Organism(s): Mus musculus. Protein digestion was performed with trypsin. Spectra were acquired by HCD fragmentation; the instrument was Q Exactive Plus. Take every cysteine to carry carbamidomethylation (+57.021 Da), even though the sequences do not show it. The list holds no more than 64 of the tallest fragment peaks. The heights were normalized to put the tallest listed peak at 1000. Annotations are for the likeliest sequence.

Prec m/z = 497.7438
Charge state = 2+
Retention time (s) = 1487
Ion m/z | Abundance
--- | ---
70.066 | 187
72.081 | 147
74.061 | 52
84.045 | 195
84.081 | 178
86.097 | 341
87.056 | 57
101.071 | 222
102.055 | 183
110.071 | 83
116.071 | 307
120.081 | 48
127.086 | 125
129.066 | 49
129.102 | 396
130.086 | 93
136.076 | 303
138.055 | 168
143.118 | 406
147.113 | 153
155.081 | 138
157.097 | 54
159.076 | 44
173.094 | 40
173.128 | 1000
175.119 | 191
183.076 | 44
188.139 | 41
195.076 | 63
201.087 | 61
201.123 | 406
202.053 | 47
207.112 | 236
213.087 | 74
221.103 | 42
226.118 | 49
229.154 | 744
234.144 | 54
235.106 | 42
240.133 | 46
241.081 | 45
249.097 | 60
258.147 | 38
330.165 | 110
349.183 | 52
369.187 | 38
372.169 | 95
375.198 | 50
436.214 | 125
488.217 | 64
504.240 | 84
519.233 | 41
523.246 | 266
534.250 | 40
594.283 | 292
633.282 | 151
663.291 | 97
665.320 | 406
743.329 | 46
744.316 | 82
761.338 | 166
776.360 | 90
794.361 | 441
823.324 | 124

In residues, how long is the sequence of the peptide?
Residues: 10.

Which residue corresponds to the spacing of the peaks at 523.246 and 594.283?
Difference 71.037, in line with alanine (A) (residue mass 71.037).

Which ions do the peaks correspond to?
84.05: E-H2O immonium | 86.10: L/I immonium | 102.06: E immonium | 173.13: a2 | 175.12: y1 | 201.12: b2 | 330.17: b3 | 349.18: y3 | 436.21: y4 | 523.25: y5 | 594.28: y6 | 665.32: y7 | 794.36: y8

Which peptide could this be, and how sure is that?
SLEAASSSSR
Match probability: 0.99

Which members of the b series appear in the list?
b2 and b3.